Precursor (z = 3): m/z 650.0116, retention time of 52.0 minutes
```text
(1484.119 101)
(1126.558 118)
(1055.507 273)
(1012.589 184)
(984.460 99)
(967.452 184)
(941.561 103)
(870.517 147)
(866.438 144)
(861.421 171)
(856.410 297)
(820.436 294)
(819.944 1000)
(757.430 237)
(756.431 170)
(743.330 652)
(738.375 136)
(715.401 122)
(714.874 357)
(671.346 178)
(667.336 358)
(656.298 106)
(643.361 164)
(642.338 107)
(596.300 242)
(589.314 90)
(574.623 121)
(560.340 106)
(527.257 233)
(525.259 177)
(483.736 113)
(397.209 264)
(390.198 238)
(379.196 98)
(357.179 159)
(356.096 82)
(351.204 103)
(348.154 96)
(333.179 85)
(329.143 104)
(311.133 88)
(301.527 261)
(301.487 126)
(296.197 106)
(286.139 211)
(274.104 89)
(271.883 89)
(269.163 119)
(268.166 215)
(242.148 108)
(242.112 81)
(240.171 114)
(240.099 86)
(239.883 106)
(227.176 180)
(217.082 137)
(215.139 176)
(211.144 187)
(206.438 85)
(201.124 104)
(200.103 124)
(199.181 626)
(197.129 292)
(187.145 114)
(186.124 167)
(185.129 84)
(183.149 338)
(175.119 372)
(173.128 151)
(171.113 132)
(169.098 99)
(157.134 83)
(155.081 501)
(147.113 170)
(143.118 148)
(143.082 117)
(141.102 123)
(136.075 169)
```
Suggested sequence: LLPGIEQAAAQLSEHGGEK (prob. 99%)
Elemental formula: C84H138N24O29; Matched intensity: 32%; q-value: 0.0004
Peak assignments: 147.11 [y1], 199.18 [a2], 227.18 [b2], 268.17 [int. LPG], 311.13 [int. EQA-H2O], 329.14 [int. EQA], 333.18 [y3], 390.20 [y4], 397.21 [int. PGIE], 483.74 [y9-H2O^2], 527.26 [y5], 574.62 [y17^3], 596.30 [int. PGIEQA], 656.30 [y6], 743.33 [y7], 856.41 [y8], 861.42 [y17^2], 967.45 [y9-NH3], 984.46 [y9], 1055.51 [y10], 1126.56 [y11]

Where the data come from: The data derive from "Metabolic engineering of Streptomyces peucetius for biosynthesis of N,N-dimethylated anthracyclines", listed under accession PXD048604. Sample from Streptomyces peucetius subsp. caesius. Digestion protease: trypsin. Fragmentation was carried out by HCD, with Q Exactive HF as the instrument.